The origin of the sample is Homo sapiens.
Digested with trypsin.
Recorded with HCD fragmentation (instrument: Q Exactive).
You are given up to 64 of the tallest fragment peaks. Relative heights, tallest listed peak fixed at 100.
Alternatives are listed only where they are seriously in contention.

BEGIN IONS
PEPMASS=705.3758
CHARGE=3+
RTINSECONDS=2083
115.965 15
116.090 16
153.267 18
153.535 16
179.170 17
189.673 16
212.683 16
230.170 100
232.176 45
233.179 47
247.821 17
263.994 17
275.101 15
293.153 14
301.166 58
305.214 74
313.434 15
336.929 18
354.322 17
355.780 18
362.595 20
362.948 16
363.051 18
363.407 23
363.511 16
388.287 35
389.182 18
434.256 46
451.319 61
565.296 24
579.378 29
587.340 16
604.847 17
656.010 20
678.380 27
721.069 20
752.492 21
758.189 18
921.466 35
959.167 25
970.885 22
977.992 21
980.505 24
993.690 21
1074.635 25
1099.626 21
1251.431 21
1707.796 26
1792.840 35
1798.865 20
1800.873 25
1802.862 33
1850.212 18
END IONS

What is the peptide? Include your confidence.
(tmtpro)-EMLQDRESQNQK(tmtpro)
Estimated confidence: high

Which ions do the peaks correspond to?
451.32 y1 | 579.38 y2 | 434.26 b1 | 565.30 b2 | 678.38 b3 | 921.47 b5 | 305.21 whole tag

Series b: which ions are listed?
b1, b2, b3 and b5.

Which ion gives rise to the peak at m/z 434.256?
That's b1 at m/z 434.256, in other words the first residue (E), charge 1+.